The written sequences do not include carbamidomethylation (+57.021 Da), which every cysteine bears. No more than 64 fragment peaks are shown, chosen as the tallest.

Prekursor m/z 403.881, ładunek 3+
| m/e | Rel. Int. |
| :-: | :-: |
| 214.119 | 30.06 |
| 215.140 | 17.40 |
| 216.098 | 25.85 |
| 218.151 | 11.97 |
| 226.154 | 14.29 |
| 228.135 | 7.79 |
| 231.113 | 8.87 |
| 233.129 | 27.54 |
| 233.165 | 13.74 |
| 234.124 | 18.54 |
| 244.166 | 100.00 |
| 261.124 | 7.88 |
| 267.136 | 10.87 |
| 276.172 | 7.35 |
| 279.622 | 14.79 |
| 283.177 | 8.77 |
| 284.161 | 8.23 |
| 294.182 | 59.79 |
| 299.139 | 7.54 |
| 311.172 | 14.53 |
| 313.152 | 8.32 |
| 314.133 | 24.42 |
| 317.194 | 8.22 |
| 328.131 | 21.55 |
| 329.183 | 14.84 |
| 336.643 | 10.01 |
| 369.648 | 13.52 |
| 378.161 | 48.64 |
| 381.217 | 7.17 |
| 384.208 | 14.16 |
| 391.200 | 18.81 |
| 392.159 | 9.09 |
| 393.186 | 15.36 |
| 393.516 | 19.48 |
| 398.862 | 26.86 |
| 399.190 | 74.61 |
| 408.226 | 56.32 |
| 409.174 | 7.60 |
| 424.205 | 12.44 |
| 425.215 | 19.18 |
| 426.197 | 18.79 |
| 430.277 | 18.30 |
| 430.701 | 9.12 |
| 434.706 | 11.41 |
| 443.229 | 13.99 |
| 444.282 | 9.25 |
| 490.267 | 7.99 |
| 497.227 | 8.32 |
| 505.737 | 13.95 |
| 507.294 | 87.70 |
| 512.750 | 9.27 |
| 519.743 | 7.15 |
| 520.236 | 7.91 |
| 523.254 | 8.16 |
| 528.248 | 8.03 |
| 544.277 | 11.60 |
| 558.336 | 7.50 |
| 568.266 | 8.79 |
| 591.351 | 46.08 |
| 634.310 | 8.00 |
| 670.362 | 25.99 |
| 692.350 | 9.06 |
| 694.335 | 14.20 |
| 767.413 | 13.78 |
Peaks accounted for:
m/z 216.098: b2+
m/z 276.172: y2-H2O+
m/z 294.182: y2+
m/z 311.172: b3-H2O+
m/z 329.183: b3+
m/z 384.208: y6++
m/z 391.200: y3-NH3+
m/z 408.226: y3+
m/z 425.215: b4-H2O+
m/z 426.197: b4-NH3+
m/z 443.229: b4+
m/z 490.267: y4-NH3+
m/z 507.294: y4+
m/z 523.254: b5-NH3+
m/z 670.362: y5+
m/z 767.413: y6+
Ranking:
1) NTLNPYVNFK (prob. 0.99)
Molecular formula: C56H84N14O16
Protein match: Apolipophorin isoform X1 (LOC113521068, A0A6J1X726)
Protein positions: 1191-1200
Measured neutral mass: 1208.621 Da
Residues whose order the peaks leave open: N1-T2, F9-K10

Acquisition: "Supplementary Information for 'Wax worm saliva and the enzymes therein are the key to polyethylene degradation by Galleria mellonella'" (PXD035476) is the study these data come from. The biological source of the sample is Galleria mellonella. Conditions of this sample: material: saliva; time: larva; medium: beeswax. Enzyme used for proteolysis: trypsin. Recorded on Q Exactive HF.